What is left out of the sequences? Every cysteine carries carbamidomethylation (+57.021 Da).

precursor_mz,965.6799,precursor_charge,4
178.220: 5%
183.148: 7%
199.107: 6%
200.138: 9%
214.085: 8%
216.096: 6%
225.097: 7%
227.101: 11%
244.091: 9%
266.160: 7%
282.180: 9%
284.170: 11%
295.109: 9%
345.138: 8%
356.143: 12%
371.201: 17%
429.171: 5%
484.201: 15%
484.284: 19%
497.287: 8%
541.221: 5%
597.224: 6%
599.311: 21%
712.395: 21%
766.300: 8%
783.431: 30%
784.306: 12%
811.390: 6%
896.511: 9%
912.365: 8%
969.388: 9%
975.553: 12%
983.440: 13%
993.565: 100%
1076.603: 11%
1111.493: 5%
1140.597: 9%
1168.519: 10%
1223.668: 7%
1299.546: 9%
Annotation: 199.107 internal PE-CO; 200.138 b2; 216.096 internal TN; 225.097 internal SH; 227.101 internal PE; 244.091 internal DQ; 266.160 y2-H2O; 282.180 internal PLA; 284.170 y2; 295.109 internal M(+15.99)F; 345.138 internal TNE; 356.143 internal PEE; 371.201 y3; 484.201 internal PEEQ; 484.284 y4; 497.287 y9++; 541.221 internal PEEQG; 599.311 y5; 712.395 y6; 783.431 y7; 811.390 b8; 896.511 y8; 975.553 y9-H2O; 983.440 b10; 993.565 y9; 1076.603 y10-CH4SO; 1111.493 b11; 1140.597 y10; 1168.519 b12; 1223.668 y11-CH4SO; 1299.546 b13
Peptide: AKPEEQGAGDQGMM(+15.99)FGYATNETENFM(+15.99)PLALDLSHK
Estimated probability: 0.70
Lower-ranked matches: AKPEEQGAGDQGM(+15.99)MFGYATNETENFM(+15.99)PLALDLSHK (prob. 0.15)
These differ only in where the modification sits.
Source protein: S-adenosylmethionine synthase (metK, A5FJU1)
Organism: Flavobacterium johnsoniae
Precursor neutral mass: 3858.690 Da

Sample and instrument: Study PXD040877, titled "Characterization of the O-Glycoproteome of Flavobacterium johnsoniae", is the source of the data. The sample was obtained from Flavobacterium johnsoniae UW101. Conditions of this sample: strain: UW101; material: soluble fraction; extract: SDS-PAGE gel bands, trypsin digest. The proteins had been digested by trypsin. The mass spectrometer used for acquisition was Orbitrap Fusion Lumos.